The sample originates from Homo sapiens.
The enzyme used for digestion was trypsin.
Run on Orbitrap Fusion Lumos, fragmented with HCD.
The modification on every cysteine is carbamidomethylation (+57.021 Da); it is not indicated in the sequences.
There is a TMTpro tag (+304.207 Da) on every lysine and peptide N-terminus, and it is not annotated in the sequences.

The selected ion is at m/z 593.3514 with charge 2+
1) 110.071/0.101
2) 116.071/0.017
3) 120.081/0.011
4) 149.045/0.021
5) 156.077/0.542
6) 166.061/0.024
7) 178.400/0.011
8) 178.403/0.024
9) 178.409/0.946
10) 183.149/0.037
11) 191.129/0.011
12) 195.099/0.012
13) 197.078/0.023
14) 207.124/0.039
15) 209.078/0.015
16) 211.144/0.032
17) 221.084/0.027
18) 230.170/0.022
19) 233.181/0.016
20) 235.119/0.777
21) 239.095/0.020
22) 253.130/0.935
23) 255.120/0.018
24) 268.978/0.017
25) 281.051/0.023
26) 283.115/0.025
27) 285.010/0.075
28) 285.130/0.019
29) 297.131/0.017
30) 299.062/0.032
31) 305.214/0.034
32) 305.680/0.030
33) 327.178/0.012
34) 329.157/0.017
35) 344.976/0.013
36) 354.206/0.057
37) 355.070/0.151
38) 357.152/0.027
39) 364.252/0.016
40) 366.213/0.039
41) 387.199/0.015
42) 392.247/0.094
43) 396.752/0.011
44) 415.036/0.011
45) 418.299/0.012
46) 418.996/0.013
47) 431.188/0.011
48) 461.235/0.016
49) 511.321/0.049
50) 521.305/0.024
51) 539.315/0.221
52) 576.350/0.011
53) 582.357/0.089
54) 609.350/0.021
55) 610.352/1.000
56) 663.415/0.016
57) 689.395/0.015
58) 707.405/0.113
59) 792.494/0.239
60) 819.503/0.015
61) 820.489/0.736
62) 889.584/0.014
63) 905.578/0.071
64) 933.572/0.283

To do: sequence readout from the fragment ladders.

With m/z 593.3514 and charge 2+, the precursor has a neutral mass of 1184.688 Da.

y series, C-terminal end first, starting from the mass of water plus a proton (19.018):
y1 156.077: +137.059 = H
y2 253.130: +97.053 = P
y3 366.213: +113.083 = L/I
y5 576.350: +210.137 = possibly L/I + P (order not shown)
From the last y ion to the intact peptide (MH+): 609.35 = an open gap

b ladder, starting at 1.007 for a proton, read from the N-terminus:
b1 392.247: +391.240 = S with the terminal +304.21
b2 539.315: +147.068 = F
b3 610.352: +71.037 = A
b4 707.405: +97.053 = P
b5 820.489: +113.084 = L/I
b6 933.572: +113.083 = L/I
From the end of the b ladder to the whole peptide (MH+, less water): 234.11 = possibly A + Y, or F + S, or H + P (order not shown)

The peptide SFAPILPH is the match, with a theoretical mass of 1184.688 Da. Telling L from I takes more than these masses.

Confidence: confident
Peaks accounted for:
ion	m/z
y_1 +H	156.077
y_2 +P	253.130
y_3 +L	366.213
y_5 +PI	576.350
b_1 +S	392.247
b_2 +F	539.315
b_3 +A	610.352
b_4 +P	707.405
b_5 +I	820.489
b_6 +L	933.572
y_2-H2O	235.119
b_2-H2O	521.305
b_4-H2O	689.395
a_1	364.252
a_2	511.321
a_3	582.357
a_5	792.494
a_6	905.578
int(PI-CO)	183.149
int(PI)	211.144
Imm-H	110.071
Imm-F	120.081
whole tag	305.214